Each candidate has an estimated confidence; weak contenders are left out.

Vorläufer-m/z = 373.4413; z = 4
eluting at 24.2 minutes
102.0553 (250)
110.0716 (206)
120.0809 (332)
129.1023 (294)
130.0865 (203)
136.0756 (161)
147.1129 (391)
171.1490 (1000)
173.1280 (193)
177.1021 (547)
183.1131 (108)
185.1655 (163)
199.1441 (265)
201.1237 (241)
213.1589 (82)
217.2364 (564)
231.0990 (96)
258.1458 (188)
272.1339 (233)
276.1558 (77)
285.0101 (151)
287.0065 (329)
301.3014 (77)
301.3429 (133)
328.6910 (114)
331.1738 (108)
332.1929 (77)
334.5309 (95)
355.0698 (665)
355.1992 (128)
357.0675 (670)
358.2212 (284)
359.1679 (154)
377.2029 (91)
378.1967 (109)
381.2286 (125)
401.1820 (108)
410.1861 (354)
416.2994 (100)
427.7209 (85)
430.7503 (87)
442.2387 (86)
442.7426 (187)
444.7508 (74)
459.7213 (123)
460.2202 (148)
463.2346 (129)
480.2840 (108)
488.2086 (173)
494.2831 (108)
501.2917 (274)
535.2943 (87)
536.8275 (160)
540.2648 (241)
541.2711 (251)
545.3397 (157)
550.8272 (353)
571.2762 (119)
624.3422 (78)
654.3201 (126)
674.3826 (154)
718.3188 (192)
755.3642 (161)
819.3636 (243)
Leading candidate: RDSETEVEELRK (confidence 0.99)
Mods: none
Formula: C60H103N19O25
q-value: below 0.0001
Organism: Mus musculus
Fragment matches: imm(E) = 102.0553, y1-H2O = 129.1023, y1-NH3 = 130.0865, y1 = 147.1129, b2 = 272.1339, y5-H2O²⁺ = 328.6910, a3 = 331.1738, b3 = 359.1679, y9³⁺ = 378.1967, y3 = 416.2994, y7-H2O²⁺ = 442.7426, b4 = 488.2086, y4 = 545.3397, y5 = 674.3826

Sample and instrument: Species: Mus musculus. Conditions of this sample: strain: C57BL/10J; extract: SDS lysate, MED FASP LysC and trypsin digest. Peptides were generated by digestion with trypsin. Fragment spectra were generated by HCD and measured on Q Exactive HF.